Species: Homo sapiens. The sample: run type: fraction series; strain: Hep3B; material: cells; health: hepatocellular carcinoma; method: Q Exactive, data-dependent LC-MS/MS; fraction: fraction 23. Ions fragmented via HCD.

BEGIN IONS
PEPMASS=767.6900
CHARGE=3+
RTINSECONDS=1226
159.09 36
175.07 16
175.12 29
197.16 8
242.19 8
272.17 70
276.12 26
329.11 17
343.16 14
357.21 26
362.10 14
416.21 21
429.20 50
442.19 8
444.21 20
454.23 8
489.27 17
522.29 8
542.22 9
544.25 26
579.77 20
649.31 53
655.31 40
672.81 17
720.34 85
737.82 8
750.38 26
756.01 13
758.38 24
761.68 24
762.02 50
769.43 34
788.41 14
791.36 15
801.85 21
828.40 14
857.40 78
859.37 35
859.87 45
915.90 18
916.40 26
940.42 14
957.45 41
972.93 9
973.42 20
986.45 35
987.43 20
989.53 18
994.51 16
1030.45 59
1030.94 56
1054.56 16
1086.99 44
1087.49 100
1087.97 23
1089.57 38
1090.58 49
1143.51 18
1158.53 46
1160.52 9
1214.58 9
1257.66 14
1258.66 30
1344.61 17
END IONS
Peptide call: KLDNLDEEWATEHAC(+57.02)QVSR
Estimated probability: 0.99
Alternative assignments: none
PTMs: carbamidomethylation on C15 | Theoretical neutral mass: 2300.0492 Da | Backbone bonds with an ion: 16 of 18 | Source protein: Protein odr-4 homolog (ODR4, Q5SWX8) | Residues: 63-81 | Taxon: Homo sapiens
Ion assignments: 159.09 is immonium W, 175.12 is y1, 242.19 is b2, 343.16 is int(LDN), 357.21 is b3, 429.20 is y7 2+, 454.23 is b4-NH3, 489.27 is y4, 544.25 is y9 2+, 579.77 is y10 2+, 649.31 is y5, 672.81 is y11 2+, 720.34 is y6, 761.68 is p-H2O 3+, 762.02 is p-NH3 3+, 791.36 is b13 2+, 801.85 is y13 2+, 828.40 is b7, 857.40 is y7, 859.37 is y14 2+, 859.87 is y14 2+ M+1, 915.90 is y15 2+, 916.40 is y15 2+ M+1, 940.42 is b8-NH3, 957.45 is b8, 972.93 is y16 2+, 986.45 is y8, 1030.45 is y17 2+, 1086.99 is y18 2+, 1087.49 is y9, 1143.51 is b9, 1158.53 is y10, 1214.58 is b10, 1344.61 is y11